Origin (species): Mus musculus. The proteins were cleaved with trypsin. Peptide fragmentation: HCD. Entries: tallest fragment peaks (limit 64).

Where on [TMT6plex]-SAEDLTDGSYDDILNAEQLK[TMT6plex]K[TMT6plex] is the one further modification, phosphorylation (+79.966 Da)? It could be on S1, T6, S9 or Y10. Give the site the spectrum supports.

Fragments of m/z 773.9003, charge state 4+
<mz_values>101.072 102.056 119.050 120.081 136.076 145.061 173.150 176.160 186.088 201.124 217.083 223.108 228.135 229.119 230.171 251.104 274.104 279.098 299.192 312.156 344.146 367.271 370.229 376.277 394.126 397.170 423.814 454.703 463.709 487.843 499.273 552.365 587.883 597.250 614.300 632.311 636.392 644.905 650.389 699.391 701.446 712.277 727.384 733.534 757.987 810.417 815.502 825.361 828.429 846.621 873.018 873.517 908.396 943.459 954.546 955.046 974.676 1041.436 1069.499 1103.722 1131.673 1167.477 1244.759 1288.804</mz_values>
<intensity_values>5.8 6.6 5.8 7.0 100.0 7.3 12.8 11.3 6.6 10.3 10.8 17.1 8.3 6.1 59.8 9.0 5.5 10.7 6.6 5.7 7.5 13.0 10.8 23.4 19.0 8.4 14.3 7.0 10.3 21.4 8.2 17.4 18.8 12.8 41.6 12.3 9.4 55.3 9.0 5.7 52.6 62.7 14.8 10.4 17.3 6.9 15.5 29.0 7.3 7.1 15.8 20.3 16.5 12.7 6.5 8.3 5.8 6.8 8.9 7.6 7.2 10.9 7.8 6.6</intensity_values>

A fit to b3 at 597.250, b4 at 712.277 and b5 at 825.361 is obtained with S1 and not with T6. What is seen for b3 at 597.250, b4 at 712.277 and b5 at 825.361 fits S1 and does not fit S9. The observation of b3 at 597.250, b4 at 712.277 and b5 at 825.361 is consistent with S1 and inconsistent with Y10. The site is S1, that is, [TMT6plex]-S[Phospho]AEDLTDGSYDDILNAEQLK[TMT6plex]K[TMT6plex].

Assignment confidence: 99%
What each peak is: y1 +K[TMT6plex] at 376.277, y2 +K[TMT6plex] at 733.534, y2^2 at 367.271, y3 +L at 846.621, y3^2 at 423.814, y4 +Q at 974.676, y4^2 at 487.843, y5 +E at 1103.722, y5^2 at 552.365, y6^2 +A at 587.883, y7 +N at 1288.804, y7^2 at 644.905, y8^2 +L at 701.446, y9^2 +I at 757.987, y10^2 +D at 815.502, y11^2 +D at 873.018, y12^2 +Y at 954.546, b1 +[TMT6plex]-S[Phospho] at 397.170, b3 +AE at 597.250, b4 +D at 712.277, b5 +L at 825.361, b7 +TD at 1041.436, y7-NH3^2 at 636.392, b2-H3PO4 at 370.229, b3-H3PO4 at 499.273, b4-H3PO4 at 614.300, b5-H3PO4 at 727.384, b6-H3PO4 at 828.429, b6-H2O at 908.396, b7-H3PO4 at 943.459, b9-H2O at 1167.477, GS internal at 145.061, NA internal at 186.088, DL-CO internal at 201.124, TD internal at 217.083, SY-CO internal at 223.108, LN internal at 228.135, DL internal at 229.119, SY internal at 251.104, TDG internal at 274.104, YD internal at 279.098, DDI internal at 344.146, YDD internal at 394.126, imm(Q) at 101.072, imm(E) at 102.056, imm(Y) at 136.076, cleaved tag at 230.171, y11^2 iso1 at 873.517, y12^2 iso1 at 955.046